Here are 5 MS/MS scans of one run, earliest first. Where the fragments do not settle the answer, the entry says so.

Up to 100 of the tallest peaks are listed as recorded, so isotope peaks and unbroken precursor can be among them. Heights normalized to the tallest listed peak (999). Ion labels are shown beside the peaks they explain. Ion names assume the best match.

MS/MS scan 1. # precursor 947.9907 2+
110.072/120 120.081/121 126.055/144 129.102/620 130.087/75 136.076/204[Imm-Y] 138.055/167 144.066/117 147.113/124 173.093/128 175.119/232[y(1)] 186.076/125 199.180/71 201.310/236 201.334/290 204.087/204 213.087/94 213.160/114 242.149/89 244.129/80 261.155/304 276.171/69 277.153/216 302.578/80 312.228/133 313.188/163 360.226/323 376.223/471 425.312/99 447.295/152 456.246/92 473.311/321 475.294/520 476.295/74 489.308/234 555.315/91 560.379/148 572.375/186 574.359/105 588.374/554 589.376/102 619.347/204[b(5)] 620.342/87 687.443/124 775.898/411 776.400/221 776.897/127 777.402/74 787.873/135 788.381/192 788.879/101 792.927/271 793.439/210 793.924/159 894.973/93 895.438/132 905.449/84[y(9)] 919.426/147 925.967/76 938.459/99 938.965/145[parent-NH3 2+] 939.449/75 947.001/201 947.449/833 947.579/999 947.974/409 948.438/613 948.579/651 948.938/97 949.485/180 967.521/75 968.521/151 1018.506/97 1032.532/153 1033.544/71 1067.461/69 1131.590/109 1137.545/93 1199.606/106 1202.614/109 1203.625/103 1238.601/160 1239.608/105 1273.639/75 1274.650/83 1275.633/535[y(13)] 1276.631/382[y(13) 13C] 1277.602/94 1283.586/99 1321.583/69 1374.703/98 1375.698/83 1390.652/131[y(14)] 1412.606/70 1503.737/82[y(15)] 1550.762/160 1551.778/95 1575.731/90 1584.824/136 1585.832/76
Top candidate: KYVLDPSVSSSPYGAPAR as its M+1 isotope - 75%

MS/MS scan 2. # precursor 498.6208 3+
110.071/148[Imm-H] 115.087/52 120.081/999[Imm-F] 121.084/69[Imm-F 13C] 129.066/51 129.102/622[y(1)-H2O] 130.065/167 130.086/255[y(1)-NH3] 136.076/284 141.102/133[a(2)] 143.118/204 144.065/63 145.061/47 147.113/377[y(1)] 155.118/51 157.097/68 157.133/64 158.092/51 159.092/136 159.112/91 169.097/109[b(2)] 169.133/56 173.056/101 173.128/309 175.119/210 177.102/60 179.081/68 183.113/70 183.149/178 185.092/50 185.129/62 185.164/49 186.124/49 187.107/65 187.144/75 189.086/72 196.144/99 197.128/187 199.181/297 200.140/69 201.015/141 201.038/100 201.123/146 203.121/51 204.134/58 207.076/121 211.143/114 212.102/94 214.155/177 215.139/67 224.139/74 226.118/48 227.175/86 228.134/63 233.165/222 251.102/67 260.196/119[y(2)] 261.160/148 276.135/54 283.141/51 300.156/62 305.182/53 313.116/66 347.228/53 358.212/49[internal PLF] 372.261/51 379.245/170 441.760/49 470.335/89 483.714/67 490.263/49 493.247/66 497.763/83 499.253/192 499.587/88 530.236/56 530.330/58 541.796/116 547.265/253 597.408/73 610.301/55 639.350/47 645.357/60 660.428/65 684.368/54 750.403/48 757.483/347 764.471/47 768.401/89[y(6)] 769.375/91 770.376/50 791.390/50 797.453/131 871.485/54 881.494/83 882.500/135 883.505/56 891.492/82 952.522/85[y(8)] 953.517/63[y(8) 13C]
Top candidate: APLFLALEAH(cam)NLK - 70%

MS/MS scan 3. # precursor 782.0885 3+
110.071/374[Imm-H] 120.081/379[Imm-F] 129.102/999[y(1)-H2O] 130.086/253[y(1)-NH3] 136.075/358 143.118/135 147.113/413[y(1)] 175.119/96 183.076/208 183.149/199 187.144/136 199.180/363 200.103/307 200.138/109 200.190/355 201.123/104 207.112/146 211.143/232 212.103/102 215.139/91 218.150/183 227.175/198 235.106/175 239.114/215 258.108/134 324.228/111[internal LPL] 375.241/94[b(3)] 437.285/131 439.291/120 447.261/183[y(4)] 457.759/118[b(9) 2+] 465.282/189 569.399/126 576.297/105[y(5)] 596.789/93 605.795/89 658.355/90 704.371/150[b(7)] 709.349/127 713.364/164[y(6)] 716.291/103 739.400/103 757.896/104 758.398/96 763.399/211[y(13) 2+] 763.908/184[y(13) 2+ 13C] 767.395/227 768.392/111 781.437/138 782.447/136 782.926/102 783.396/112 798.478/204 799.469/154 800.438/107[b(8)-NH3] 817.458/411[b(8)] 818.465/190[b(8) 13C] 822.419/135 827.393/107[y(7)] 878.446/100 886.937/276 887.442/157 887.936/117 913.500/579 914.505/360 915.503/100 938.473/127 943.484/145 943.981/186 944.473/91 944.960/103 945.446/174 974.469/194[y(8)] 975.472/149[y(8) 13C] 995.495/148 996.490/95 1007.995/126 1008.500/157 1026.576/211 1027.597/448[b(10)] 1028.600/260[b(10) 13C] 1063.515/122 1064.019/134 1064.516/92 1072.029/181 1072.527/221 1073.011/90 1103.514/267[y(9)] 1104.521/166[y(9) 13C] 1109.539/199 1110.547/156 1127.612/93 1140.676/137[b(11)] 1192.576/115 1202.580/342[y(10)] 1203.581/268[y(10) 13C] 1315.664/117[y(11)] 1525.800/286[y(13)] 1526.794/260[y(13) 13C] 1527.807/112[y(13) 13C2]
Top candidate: KFVAGNSLPLIVEFNHETAQK as its M+2 isotope - 98%

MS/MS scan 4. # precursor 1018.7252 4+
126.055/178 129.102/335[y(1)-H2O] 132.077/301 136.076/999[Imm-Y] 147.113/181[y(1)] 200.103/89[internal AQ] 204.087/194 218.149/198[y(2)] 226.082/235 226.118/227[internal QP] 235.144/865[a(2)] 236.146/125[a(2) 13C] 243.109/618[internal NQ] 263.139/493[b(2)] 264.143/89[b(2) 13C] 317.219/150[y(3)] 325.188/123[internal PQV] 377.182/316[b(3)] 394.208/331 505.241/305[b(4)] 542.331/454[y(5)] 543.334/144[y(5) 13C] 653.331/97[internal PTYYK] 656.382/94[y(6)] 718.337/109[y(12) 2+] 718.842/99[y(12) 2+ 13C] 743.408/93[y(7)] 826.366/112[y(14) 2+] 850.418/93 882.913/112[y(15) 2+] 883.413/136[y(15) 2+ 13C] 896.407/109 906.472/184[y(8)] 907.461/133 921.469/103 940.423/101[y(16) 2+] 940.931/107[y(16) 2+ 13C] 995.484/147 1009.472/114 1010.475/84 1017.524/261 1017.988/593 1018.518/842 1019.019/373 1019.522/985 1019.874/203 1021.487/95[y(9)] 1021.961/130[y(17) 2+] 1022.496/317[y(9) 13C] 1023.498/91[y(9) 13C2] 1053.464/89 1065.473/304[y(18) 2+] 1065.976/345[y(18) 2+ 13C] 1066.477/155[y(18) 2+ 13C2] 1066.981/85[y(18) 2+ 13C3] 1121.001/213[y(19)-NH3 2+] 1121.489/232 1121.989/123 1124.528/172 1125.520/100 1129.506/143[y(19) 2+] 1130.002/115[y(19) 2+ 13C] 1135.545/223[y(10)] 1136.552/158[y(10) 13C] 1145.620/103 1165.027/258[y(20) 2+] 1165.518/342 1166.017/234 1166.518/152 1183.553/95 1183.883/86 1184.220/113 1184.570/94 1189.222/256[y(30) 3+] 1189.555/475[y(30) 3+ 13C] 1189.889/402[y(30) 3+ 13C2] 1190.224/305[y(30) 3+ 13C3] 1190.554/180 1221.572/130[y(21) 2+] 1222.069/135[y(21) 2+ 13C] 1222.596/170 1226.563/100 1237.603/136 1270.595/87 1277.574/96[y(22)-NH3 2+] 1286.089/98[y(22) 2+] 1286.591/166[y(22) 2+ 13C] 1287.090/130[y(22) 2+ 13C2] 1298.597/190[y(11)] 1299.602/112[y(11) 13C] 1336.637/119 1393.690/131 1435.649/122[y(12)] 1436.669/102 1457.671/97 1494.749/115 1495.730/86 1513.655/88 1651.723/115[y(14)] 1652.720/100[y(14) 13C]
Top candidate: YVNQPTYYKDQVEIAQSYDISEHYNDYSNPQVAK as its M+2 isotope - 99%

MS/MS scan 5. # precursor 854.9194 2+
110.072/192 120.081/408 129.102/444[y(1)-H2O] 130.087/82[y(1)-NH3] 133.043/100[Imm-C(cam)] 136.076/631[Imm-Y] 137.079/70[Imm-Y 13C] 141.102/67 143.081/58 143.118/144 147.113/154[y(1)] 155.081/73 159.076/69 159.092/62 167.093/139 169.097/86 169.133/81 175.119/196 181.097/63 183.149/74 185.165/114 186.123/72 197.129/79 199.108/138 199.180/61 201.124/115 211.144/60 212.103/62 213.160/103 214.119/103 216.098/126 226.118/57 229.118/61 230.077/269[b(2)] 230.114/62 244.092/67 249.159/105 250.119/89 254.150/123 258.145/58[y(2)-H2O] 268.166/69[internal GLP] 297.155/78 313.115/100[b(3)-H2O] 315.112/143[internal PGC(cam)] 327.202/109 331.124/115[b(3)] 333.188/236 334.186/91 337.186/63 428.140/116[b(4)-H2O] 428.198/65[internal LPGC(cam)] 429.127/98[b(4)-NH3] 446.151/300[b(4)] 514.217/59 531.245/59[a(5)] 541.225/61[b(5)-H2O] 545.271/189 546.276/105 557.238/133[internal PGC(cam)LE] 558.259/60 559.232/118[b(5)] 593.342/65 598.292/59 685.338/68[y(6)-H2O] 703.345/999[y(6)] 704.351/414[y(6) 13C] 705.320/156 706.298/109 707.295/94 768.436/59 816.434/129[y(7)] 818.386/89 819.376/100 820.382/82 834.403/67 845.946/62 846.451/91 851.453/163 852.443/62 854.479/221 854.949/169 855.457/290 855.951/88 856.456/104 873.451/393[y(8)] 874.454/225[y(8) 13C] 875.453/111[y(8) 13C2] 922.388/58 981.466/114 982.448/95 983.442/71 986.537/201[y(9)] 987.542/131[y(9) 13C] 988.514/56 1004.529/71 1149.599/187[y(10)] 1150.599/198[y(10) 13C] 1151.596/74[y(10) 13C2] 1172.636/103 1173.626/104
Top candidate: DNTDIYIGLPGC(cam)LEK as its M+1 isotope - 99%

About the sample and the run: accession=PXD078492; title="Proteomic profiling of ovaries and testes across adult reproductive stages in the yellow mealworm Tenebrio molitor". The sample was prepared from Tenebrio molitor. Sample conditions: material: ovary; time: 1 days post-eclosion. Enzyme used for proteolysis: trypsin. Setup: Q Exactive HF, HCD.